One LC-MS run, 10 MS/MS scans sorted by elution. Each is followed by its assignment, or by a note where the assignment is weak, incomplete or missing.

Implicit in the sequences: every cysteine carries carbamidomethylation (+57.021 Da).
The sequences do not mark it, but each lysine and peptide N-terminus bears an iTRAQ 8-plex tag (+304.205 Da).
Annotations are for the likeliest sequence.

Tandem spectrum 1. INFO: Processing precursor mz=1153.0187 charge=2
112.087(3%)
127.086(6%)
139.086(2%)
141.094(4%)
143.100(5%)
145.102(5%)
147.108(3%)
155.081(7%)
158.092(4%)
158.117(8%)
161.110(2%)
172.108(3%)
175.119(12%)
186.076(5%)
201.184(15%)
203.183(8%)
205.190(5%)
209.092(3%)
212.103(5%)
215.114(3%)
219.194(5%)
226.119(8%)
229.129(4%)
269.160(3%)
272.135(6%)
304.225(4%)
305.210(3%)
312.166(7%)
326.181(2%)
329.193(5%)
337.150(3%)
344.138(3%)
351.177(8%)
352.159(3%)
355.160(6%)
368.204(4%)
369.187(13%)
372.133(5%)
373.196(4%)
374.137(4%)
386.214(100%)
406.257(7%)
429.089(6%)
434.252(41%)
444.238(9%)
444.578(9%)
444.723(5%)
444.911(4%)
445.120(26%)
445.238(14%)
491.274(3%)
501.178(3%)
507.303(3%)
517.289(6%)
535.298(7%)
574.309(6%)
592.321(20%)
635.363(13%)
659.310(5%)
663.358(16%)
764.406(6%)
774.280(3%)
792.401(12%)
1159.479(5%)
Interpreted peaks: y1+ = 175.119 | y3+ = 329.193 | y4+ = 386.214 | y7+ = 659.310 | y12+ = 1159.479 | b1+ = 434.252 | b2+ = 535.298 | b3+ = 592.321 | b4+ = 663.358 | b5+ = 792.401 | y1-NH3+ = 158.092 | y2-NH3+ = 215.114 | y3-NH3+ = 312.166 | y4-H2O+ = 368.204 | y4-NH3+ = 369.187 | b2-H2O+ = 517.289 | b3-H2O+ = 574.309 | a1+ = 406.257 | a2+ = 507.303 | a4+ = 635.363 | a5+ = 764.406 | internal-PG-CO = 127.086 | internal-PG = 155.081 | internal-PGG = 212.103 | internal-PQ = 226.119 | internal-EPQ-H2O = 337.150 | internal-EPQ = 355.160 | internal-PGGC = 372.133 | internal-PGGCE = 501.178 | imm(R-NH3) = 112.087 | intact tag = 305.210
Possible sequences:
1. ETGAEPQEPGGCEASDGPGR	confident

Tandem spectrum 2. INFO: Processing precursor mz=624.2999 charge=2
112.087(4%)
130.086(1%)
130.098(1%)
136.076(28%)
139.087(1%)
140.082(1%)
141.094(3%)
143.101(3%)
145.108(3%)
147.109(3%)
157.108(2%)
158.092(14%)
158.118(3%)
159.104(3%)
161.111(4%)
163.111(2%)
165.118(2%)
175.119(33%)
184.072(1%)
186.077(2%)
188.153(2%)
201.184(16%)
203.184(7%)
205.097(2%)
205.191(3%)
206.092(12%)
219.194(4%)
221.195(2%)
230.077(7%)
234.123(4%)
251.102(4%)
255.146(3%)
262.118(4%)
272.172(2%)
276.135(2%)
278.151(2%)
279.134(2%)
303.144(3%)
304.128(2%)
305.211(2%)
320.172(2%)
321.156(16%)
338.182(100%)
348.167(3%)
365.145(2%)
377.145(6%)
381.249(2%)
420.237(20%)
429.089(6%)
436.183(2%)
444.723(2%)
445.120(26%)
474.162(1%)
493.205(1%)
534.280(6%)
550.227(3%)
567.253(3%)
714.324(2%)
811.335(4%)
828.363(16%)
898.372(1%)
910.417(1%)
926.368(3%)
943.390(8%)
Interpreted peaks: nothing assigned
Possible sequences: none found

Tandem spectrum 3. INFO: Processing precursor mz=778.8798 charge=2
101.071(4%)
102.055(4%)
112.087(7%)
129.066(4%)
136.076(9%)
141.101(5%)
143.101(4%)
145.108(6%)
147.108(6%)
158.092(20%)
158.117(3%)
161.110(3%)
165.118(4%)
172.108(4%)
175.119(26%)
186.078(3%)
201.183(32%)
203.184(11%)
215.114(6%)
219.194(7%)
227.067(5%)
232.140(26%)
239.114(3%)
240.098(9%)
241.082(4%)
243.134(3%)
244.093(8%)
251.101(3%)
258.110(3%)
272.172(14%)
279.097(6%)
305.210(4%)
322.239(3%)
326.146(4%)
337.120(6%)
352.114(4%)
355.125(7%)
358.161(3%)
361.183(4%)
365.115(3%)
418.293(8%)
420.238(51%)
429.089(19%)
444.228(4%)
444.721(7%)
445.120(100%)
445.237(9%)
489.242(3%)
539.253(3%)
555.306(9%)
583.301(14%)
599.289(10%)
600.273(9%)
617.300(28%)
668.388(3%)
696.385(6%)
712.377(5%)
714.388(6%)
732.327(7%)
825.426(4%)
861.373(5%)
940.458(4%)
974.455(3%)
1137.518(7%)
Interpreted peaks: y1+ = 175.119 | y2+ = 232.140 | y3+ = 361.183 | y4+ = 489.242 | y5+ = 617.300 | y6+ = 732.327 | y7+ = 861.373 | y8+ = 974.455 | y9+ = 1137.518 | b1+ = 420.238 | b2+ = 583.301 | b3+ = 696.385 | b4+ = 825.426 | b5+ = 940.458 | y1-NH3+ = 158.092 | y2-NH3+ = 215.114 | y5-H2O+ = 599.289 | y5-NH3+ = 600.273 | a2+ = 555.306 | a3+ = 668.388 | internal-QE-H2O = 240.098 | internal-LE = 243.134 | internal-DQ = 244.093 | internal-QE = 258.110 | internal-LED = 358.161 | imm(Q) = 101.071 | imm(E) = 102.055 | imm(R-NH3) = 112.087 | imm(Y) = 136.076 | intact tag = 305.210
Possible sequences:
1. DYLEDQQEGR	confident

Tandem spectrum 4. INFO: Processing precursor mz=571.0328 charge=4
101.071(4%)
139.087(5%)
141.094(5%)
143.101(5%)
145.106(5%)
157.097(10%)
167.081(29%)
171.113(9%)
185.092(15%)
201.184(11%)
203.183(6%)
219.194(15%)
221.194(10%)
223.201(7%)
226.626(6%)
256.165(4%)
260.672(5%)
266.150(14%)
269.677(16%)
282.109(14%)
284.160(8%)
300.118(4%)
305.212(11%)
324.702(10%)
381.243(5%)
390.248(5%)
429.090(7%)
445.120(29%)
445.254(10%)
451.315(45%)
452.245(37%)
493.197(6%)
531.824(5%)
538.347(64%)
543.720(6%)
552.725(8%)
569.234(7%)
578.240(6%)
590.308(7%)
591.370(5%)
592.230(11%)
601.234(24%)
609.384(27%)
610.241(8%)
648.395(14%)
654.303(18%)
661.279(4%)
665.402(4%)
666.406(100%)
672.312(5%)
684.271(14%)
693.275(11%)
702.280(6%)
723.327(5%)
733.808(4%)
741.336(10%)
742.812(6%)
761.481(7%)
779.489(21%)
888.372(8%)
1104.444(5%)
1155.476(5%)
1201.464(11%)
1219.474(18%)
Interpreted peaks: y1+ = 451.315 | y2+ = 538.347 | y2++ = 269.677 | y3+ = 609.384 | y4+ = 666.406 | y5+ = 779.489 | y5++ = 390.248 | y8++ = 531.824 | b1+ = 452.245 | b3+ = 654.303 | b4+ = 741.336 | b5+ = 888.372 | b7+ = 1104.444 | b8+ = 1219.474 | y2-H2O++ = 260.672 | y3-H2O+ = 591.370 | y4-H2O+ = 648.395 | y4-H2O++ = 324.702 | y5-H2O+ = 761.481 | y5-H2O++ = 381.243 | b3-CH4SO+ = 590.308 | b4-H2O+ = 723.327 | b8-CH4SO+ = 1155.476 | b8-H2O+ = 1201.464 | internal-PS-CO = 157.097 | internal-PS-H2O = 167.081 | internal-LG = 171.113 | internal-PS = 185.092 | internal-PSV-H2O = 266.150 | internal-DPS-H2O = 282.109 | internal-PSV = 284.160 | internal-DPS = 300.118 | intact tag = 305.212
Possible sequences:
1. M(ox)SDSM(ox)DTDPSVLGASK	confident

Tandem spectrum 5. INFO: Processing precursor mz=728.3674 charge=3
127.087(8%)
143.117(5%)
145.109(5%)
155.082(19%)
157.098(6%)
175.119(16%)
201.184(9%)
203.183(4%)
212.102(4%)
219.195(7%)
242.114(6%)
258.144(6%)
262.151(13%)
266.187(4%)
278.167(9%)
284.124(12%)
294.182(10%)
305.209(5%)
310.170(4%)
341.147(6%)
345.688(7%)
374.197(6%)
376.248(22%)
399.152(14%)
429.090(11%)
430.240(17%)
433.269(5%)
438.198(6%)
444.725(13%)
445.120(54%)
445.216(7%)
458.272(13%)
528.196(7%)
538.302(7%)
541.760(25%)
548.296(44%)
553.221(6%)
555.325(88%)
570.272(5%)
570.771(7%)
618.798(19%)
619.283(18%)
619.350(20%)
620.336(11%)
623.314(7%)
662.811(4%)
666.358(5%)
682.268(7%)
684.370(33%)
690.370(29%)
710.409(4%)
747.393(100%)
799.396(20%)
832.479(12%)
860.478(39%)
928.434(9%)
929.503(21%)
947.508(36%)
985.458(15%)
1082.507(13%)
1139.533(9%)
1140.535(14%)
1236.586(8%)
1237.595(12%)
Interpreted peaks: y1+ = 175.119 | y2+ = 262.151 | y4+ = 458.272 | y5+ = 555.325 | y5++ = 278.167 | y6+ = 684.370 | y7+ = 799.396 | y8+ = 928.434 | y9+ = 985.458 | y10+ = 1082.507 | y10++ = 541.760 | y11+ = 1139.533 | y11++ = 570.272 | y12+ = 1236.586 | y12++ = 618.798 | b1+ = 376.248 | b2+ = 433.269 | b3+ = 548.296 | b5+ = 690.370 | b6+ = 747.393 | b7+ = 860.478 | b8+ = 947.508 | y5-NH3+ = 538.302 | y6-H2O+ = 666.358 | b8-H2O+ = 929.503 | a7+ = 832.479 | internal-PG-CO = 127.087 | internal-PG = 155.082 | internal-GPG = 212.102 | internal-SPG = 242.114 | internal-GIS = 258.144 | internal-PGE = 284.124 | internal-PPV = 294.182 | internal-GPGE = 341.147 | internal-PGED = 399.152 | internal-PGPGE = 438.198 | internal-PGEDE = 528.196 | internal-PGPGED = 553.221 | intact tag = 305.209 | y11++ iso1 = 570.771 | y12+ iso1 = 1237.595
Possible sequences:
1. AGDAAGISPGPGEDEPPVSR	confident

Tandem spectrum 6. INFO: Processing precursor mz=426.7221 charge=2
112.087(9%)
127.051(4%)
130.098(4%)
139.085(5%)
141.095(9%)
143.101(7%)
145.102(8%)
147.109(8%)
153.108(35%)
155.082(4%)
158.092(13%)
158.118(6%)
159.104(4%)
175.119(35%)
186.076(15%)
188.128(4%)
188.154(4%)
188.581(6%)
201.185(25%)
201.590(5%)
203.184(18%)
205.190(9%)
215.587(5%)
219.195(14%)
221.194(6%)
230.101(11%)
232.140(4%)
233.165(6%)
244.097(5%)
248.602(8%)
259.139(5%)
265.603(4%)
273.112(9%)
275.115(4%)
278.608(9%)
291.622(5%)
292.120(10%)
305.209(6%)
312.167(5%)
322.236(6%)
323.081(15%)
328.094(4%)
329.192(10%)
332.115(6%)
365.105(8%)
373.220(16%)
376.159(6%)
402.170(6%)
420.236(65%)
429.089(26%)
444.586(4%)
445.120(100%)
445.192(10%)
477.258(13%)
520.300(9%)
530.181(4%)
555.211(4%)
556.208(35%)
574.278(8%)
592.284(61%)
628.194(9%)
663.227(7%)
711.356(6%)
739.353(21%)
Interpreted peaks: nothing assigned
Possible sequences: no peptide assigned

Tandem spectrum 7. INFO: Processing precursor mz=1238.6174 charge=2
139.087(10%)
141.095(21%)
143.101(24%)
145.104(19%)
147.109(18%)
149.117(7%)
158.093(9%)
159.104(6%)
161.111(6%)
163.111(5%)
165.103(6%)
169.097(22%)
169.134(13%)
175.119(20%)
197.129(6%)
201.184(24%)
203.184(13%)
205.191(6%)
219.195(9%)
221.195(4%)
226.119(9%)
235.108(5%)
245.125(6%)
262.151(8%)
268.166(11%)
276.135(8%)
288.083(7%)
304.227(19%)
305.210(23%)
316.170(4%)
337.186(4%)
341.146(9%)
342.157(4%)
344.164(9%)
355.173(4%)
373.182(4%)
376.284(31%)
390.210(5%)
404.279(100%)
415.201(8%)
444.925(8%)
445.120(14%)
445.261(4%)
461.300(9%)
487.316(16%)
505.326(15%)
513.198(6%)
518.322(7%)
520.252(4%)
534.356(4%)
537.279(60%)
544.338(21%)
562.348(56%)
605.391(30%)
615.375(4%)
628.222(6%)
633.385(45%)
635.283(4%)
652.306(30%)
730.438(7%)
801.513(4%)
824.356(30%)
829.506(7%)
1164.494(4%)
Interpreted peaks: y1+ = 175.119 | y2+ = 262.151 | y3+ = 390.210 | y4+ = 537.279 | y5+ = 652.306 | y7+ = 824.356 | y10+ = 1164.494 | b1+ = 404.279 | b2+ = 505.326 | b3+ = 562.348 | b4+ = 633.385 | b5+ = 730.438 | b6+ = 829.506 | y1-NH3+ = 158.093 | y2-NH3+ = 245.125 | y3-NH3+ = 373.182 | y4-NH3+ = 520.252 | y5-NH3+ = 635.283 | b2-H2O+ = 487.316 | b3-H2O+ = 544.338 | b4-H2O+ = 615.375 | a1+ = 376.284 | a3+ = 534.356 | a4+ = 605.391 | a6+ = 801.513 | internal-AP = 169.097 | internal-PV-CO = 169.134 | internal-PV = 197.129 | internal-PQ = 226.119 | internal-APV = 268.166 | internal-FQ = 276.135 | internal-DGD = 288.083 | internal-PQD = 341.146 | internal-PQDGD = 513.198 | internal-PQDGDD = 628.222 | intact tag = 305.210
Possible sequences:
1. VTGAPVPAVSEPQDGDDFQSR	confident

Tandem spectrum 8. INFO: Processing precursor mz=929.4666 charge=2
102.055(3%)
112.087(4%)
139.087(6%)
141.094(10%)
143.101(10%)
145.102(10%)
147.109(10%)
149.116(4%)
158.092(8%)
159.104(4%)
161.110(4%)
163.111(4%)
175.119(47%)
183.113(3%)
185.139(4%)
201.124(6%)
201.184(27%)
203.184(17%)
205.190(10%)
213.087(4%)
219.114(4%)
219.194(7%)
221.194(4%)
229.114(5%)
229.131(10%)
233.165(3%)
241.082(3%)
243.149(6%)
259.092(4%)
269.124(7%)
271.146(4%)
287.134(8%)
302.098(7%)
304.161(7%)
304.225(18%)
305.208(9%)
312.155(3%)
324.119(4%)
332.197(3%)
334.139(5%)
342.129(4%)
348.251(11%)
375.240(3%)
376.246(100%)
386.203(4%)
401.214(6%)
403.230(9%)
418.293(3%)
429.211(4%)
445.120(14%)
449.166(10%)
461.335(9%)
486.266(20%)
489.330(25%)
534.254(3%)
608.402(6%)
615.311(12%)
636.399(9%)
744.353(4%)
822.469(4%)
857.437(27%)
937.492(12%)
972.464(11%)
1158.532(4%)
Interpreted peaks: y1+ = 175.119 | y2+ = 304.161 | y3+ = 403.230 | b1+ = 376.246 | b2+ = 489.330 | b3+ = 636.399 | b5+ = 822.469 | b6+ = 937.492 | y1-NH3+ = 158.092 | y2-NH3+ = 287.134 | y3-NH3+ = 386.203 | y4-CH4SO+ = 486.266 | y5-CH4SO+ = 615.311 | y6-CH4SO+ = 744.353 | y7-CH4SO+ = 857.437 | y8-CH4SO+ = 972.464 | y10-CH4SO+ = 1158.532 | a1+ = 348.251 | a2+ = 461.335 | a3+ = 608.402 | internal-DI-CO = 201.124 | internal-FA = 219.114 | internal-DI = 229.114 | internal-EE-H2O = 241.082 | internal-EE = 259.092 | internal-ADD = 302.098 | internal-LFA = 332.197 | internal-FAD = 334.139 | internal-FADD = 449.166 | imm(E) = 102.055 | imm(R-NH3) = 112.087 | intact tag = 305.208
Possible sequences:
1. ALFADDIEEM(ox)VER	confident

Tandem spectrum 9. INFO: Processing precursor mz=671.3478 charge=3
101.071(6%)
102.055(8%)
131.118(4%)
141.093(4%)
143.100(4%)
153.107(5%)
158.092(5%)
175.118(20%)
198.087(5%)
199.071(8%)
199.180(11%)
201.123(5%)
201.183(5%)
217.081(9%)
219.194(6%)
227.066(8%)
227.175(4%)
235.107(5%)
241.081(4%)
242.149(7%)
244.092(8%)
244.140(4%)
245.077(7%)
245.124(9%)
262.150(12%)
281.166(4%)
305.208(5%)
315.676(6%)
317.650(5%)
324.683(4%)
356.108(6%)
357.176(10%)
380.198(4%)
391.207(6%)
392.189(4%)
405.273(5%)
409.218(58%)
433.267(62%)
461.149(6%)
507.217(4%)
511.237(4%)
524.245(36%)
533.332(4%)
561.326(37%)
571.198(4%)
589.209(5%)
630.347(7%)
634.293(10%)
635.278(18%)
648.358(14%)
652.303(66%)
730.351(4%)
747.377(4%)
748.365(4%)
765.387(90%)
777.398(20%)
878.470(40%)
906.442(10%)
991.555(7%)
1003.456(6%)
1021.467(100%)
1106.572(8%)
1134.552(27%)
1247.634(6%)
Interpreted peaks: y1+ = 175.118 | y2+ = 262.150 | y3+ = 409.218 | y4+ = 524.245 | y5+ = 652.303 | y6+ = 765.387 | y7+ = 878.470 | y8+ = 991.555 | y9+ = 1106.572 | b1+ = 433.267 | b2+ = 561.326 | b3+ = 648.358 | b4+ = 777.398 | b5+ = 906.442 | b6+ = 1021.467 | b7+ = 1134.552 | b8+ = 1247.634 | y1-NH3+ = 158.092 | y2-H2O+ = 244.140 | y2-NH3+ = 245.124 | y3-H2O+ = 391.207 | y3-NH3+ = 392.189 | y4-NH3+ = 507.217 | y5-H2O+ = 634.293 | y5-NH3+ = 635.278 | y5-H2O++ = 317.650 | y6-H2O+ = 747.377 | y6-NH3+ = 748.365 | b3-H2O+ = 630.347 | b6-H2O+ = 1003.456 | a1+ = 405.273 | a2+ = 533.332 | internal-SE-H2O = 199.071 | internal-LL-CO = 199.180 | internal-SE = 217.081 | internal-ED-H2O = 227.066 | internal-LL = 227.175 | internal-FS = 235.107 | internal-LQ = 242.149 | internal-QD = 244.092 | internal-ED = 245.077 | internal-LQD = 357.176 | internal-SEED = 461.149 | imm(Q) = 101.071 | imm(E) = 102.055 | intact tag = 305.208
Possible sequences:
1. QQSEEDLLLQDFSR	confident

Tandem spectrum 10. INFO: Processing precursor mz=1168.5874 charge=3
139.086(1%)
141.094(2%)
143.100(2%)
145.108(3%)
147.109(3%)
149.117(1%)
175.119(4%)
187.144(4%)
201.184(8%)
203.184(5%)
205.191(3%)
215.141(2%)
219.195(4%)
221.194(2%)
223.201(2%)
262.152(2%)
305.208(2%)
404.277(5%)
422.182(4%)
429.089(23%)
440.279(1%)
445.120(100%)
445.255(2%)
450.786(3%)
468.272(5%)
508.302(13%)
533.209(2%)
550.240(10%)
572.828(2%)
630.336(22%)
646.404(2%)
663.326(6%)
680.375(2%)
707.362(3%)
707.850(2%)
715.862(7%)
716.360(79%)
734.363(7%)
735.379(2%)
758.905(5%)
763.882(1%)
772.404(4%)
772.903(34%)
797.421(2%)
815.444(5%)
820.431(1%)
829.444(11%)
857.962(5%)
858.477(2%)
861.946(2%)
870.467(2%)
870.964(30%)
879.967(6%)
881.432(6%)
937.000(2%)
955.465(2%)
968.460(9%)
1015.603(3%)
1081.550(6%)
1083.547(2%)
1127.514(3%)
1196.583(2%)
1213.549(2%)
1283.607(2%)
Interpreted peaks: y1+ = 175.119 | y2+ = 262.152 | y3+ = 422.182 | y4+ = 550.240 | y5+ = 663.326 | y6+ = 734.363 | y7+ = 881.432 | y8+ = 968.460 | y9+ = 1081.550 | y10+ = 1196.583 | y11+ = 1283.607 | b1+ = 468.272 | b2++ = 450.786 | b3+ = 1015.603 | b3++ = 508.302 | b4++ = 572.828 | b5++ = 630.336 | b7++ = 716.360 | b8++ = 772.903 | b9++ = 829.444 | b10++ = 879.967 | y4-NH3+ = 533.209 | b7-H2O++ = 707.362 | b7-NH3++ = 707.850 | b9-H2O++ = 820.431 | b10-H2O++ = 870.964 | a1+ = 440.279 | internal-IT-CO = 187.144 | internal-IT = 215.141 | intact tag = 305.208
Possible sequences:
1. YKDEDGDLITIFDSSDLSFAIQCSR	confident

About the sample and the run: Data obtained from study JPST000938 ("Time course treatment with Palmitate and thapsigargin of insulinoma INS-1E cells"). This sample is of Rattus rattus origin. Sample details: material: INS-1E insulinoma cells; strain: INS-1E. The protease used was trypsin. These are HCD spectra acquired on LTQ Orbitrap Velos.